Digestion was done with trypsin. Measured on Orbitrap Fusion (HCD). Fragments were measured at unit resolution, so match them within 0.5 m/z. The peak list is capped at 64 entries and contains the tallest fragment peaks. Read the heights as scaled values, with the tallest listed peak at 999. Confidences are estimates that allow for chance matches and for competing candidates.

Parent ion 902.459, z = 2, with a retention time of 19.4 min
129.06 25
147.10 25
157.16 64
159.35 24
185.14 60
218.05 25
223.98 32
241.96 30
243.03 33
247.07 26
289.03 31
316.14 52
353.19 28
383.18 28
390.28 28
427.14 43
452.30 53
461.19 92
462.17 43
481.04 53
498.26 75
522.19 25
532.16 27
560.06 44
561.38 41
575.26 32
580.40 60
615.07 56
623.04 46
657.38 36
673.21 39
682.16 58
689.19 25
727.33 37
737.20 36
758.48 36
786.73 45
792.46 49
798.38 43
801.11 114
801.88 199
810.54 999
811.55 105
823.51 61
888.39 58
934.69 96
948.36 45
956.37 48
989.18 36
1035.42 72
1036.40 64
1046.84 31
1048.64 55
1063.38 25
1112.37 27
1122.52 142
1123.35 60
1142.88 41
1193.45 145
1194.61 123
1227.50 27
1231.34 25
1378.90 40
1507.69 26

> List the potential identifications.
ALPSGGQASSTDTAVATAAK (confidence 0.99)

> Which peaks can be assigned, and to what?
y1-H2O = 129.06; y1 = 147.10; a2 = 157.16; b2 = 185.14; y2 = 218.05; y3 = 289.03; y4 = 390.28; y5 = 461.19; y6 = 560.06; b8 = 682.16; y18-H2O²⁺ = 801.11; y18²⁺ = 810.54; y10 = 948.36; y11 = 1035.42; y12 = 1122.52; y12 13C = 1123.35; y13 = 1193.45; y13 13C = 1194.61; b14-NH3 = 1227.50